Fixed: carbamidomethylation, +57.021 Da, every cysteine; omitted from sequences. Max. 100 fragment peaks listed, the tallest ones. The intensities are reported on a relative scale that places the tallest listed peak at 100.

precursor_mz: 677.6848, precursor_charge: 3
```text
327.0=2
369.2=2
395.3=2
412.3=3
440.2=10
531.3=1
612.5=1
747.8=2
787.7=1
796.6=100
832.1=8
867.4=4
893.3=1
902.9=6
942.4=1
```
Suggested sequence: LLAAAPPPPAAAATAAGHS(ph)PAK (prob. 55%); alternatively LLAAAPPPPAAAAT(ph)AAGHSPAK (prob. 30%)
Same sequence; the site is what is uncertain.
Measured neutral mass: 2030.033 Da
Interpreted peaks, taking the likeliest candidate:
* 412.3 = a5
* 440.2 = b5
* 796.6 = y17^2
* 832.1 = y18^2
* 867.4 = y19^2
* 902.9 = y20^2

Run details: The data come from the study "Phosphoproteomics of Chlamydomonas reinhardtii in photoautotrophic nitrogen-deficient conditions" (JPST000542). Cleaved with trypsin. Instrument of acquisition: LTQ Orbitrap. The fragment scans are low resolution (about ±0.5 m/z).